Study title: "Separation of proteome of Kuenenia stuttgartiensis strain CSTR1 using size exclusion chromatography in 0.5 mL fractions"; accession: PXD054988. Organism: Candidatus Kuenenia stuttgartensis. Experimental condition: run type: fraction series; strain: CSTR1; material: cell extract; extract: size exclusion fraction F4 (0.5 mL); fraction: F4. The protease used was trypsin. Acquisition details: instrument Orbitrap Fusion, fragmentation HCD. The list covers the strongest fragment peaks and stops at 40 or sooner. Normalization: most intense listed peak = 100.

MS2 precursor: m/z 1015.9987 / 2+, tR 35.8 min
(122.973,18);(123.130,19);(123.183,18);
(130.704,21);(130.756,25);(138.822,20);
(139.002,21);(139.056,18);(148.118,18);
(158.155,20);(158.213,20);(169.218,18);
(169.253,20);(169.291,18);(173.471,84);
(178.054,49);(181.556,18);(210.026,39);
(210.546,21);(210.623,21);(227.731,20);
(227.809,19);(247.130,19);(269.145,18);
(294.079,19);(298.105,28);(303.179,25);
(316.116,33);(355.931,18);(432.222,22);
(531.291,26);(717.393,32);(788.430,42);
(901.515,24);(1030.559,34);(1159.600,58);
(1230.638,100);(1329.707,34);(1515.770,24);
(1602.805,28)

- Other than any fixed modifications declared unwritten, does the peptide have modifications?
  None to report.

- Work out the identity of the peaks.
  - 303.179: y2
- 432.222: y3
- 531.291: y4
- 717.393: y6
- 788.430: y7
- 901.515: y8
- 1030.559: y9
- 1159.600: y10
- 1230.638: y11
- 1329.707: y12
- 1515.770: y14
- 1602.805: y15
- 316.116: b3
- 298.105: b3-H2O

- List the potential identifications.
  {"EADISGEVAEEIASVVEQR": "99%"}

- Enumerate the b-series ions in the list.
  b3.

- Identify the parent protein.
  Putative oxygen sensitive ribonucleoside triphosphate reductase NrdD (nrdD, Q1PZG5, Kuenenia stuttgartiensis), residues 143 to 161.

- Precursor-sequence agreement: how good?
  Since the calculated m/z is 1015.9975, the error works out to +1.2 ppm.